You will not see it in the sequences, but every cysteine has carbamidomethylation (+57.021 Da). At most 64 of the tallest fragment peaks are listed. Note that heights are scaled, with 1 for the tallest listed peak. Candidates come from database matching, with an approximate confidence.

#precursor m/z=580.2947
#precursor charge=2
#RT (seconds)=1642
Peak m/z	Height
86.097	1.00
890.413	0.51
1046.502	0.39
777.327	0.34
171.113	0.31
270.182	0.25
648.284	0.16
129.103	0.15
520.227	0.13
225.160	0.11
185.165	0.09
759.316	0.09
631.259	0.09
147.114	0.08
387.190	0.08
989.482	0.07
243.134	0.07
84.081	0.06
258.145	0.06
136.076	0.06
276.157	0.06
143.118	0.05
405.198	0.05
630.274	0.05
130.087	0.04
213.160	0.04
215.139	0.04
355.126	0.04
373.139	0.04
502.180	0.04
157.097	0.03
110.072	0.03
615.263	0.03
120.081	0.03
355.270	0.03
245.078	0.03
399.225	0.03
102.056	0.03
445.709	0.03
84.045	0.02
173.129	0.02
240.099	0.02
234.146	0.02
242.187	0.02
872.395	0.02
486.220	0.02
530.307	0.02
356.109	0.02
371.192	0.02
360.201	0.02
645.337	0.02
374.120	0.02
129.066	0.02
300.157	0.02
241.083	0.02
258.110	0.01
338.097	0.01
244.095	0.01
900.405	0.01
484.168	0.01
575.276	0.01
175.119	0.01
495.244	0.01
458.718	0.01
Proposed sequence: IGVLEQDEEK
P(correct): 0.99
Modifications: none; Cleavages seen: 9 of 9; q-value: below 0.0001; Protein's organism: Gibberella zeae
Fragment assignments:
84.045  E-H2O immonium
84.081  K-NH3 immonium
86.097  L/I immonium
102.056  E immonium
129.103  y_1-H2O
130.087  y_1-NH3
143.118  a_2
147.114  y_1
157.097  internal-GV
171.113  b_2
185.165  internal-VL-CO
213.160  internal-VL
215.139  internal-LE-CO
240.099  internal-EQ-H2O
242.187  a_3
243.134  internal-LE
244.095  internal-QD
245.078  internal-DE
258.110  internal-EQ
258.145  y_2-H2O
270.182  b_3
276.157  y_2
355.126  internal-EQD-H2O
356.109  internal-DEE-H2O
371.192  internal-LEQ
373.139  internal-EQD
374.120  internal-DEE
387.190  y_3-H2O
399.225  internal-GVLE
405.198  y_3
445.709  y_7²⁺
486.220  internal-LEQD
495.244  y_8²⁺
502.180  internal-EQDE
520.227  y_4
630.274  y_5-H2O
631.259  y_5-NH3
648.284  y_5
759.316  y_6-H2O
777.327  y_6
872.395  y_7-H2O
890.413  y_7
989.482  y_8
1046.502  y_9

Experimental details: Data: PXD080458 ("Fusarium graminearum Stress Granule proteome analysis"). The sample analysed here came from Fusarium graminearum. Recorded for this sample: extract: stress granule-enriched fraction. Enzymatic digestion was performed using trypsin. Note that the instrument was Q Exactive.